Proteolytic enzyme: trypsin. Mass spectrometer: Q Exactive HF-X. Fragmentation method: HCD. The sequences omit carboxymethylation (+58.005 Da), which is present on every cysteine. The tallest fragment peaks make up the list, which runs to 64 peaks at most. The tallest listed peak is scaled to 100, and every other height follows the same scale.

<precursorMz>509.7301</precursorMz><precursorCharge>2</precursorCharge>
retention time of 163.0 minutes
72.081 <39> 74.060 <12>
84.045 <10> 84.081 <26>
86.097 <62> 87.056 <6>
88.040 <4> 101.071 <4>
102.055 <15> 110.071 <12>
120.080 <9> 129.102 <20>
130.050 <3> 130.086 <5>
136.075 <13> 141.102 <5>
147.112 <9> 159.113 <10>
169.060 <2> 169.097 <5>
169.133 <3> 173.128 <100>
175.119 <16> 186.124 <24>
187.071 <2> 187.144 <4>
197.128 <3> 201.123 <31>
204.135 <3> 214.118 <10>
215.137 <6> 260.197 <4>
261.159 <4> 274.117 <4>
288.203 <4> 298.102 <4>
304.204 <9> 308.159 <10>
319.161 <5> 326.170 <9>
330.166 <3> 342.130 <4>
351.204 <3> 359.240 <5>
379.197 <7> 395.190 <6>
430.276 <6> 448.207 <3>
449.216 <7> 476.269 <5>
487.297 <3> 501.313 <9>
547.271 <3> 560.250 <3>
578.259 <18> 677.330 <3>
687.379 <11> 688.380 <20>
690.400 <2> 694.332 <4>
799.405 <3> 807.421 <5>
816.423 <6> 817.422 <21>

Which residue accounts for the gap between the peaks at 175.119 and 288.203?
The gap amounts to 113.084; the matching residue is leucine or isoleucine (L/I) at residue mass 113.084.

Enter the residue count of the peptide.
Length: 8 residues.

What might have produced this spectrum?
(-17.03)-QETVECLR [high]

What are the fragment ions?
| m/z | ion |
|---|---|
| 72.08 | V immonium |
| 74.06 | T immonium |
| 84.05 | a1 |
| 86.10 | L/I immonium |
| 101.07 | Q immonium |
| 102.06 | E immonium |
| 175.12 | y1 |
| 288.20 | y2 |
| 330.17 | y5-H2O 2+ |
| 342.13 | b3 |
| 449.22 | y3 |
| 560.25 | y4-H2O |
| 578.26 | y4 |
| 677.33 | y5 |
Likely interfering peptide: SLEGEAAALR [z=2] - b2 201.12, y3 359.24, y4 430.28, y5 501.31, y7 687.38, y8 816.42